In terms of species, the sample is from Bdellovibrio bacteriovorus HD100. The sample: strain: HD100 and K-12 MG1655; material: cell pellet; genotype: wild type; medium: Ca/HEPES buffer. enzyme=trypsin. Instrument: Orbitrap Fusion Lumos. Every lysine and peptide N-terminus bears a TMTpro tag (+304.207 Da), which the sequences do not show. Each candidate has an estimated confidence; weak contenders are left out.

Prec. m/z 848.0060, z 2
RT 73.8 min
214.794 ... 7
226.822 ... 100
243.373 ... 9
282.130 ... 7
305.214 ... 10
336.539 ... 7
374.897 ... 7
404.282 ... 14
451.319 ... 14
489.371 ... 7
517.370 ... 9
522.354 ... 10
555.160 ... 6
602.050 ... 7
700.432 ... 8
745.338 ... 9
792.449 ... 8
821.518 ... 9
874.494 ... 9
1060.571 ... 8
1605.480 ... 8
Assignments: y1 (451.319), y2 (522.354), y4 (821.518), b1 (404.282), b2 (517.370), b5 (874.494), b6 (1060.571), a2 (489.371), intact tag (305.214)
Sequences that fit:
1. VINQDWIAK - firm, 99%
Explained intensity: 33% | Stretches of unproven order: N3-D5